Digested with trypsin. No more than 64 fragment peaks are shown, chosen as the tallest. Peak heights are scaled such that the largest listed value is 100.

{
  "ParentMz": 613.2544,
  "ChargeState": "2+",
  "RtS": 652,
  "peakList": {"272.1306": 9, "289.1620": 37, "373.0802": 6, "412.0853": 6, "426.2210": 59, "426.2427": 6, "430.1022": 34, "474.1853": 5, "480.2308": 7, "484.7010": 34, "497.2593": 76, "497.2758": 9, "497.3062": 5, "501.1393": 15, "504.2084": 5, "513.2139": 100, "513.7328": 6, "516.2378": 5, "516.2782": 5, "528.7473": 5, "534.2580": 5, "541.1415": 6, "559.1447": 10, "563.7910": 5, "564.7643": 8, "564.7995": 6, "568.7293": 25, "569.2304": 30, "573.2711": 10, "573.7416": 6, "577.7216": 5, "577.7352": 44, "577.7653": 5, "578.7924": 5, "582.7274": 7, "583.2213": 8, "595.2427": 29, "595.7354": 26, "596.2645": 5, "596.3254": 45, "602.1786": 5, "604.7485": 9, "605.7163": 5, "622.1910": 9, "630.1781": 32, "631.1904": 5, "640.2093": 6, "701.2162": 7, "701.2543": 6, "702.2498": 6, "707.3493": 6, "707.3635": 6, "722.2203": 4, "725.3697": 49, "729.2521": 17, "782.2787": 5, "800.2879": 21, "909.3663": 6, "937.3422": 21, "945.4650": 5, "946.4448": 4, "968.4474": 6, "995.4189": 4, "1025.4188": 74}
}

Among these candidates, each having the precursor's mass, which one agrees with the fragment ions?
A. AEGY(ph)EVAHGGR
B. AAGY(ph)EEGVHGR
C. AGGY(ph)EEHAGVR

A fits best. b and y ions matched: 14 for A, 2 for B and 1 for C.

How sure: 99%
Peak assignments: 289.1620 -> y3 +GGR, 426.2210 -> y4 +H, 497.2593 -> y5 +A, 596.3254 -> y6 +V, 725.3697 -> y7 +E, 484.7010 -> y8^2 +Y(ph), 1025.4188 -> y9 +G, 513.2139 -> y9^2, 577.7352 -> y10^2 +E, 501.1393 -> b4, 630.1781 -> b5 +E, 729.2521 -> b6 +V, 800.2879 -> b7 +A, 937.3422 -> b8 +H, 480.2308 -> y5-NH3, 707.3635 -> y7-H2O, 504.2084 -> y9-H2O^2, 568.7293 -> y10-H2O^2, 782.2787 -> b7-H2O, 701.2543 -> a6, 604.7485 -> precursor-NH3^2, 373.0802 -> int(Y(ph)E), 430.1022 -> int(EGY(ph)), 559.1447 -> int(EGY(ph)E), 569.2304 -> y10-H2O^2 M+1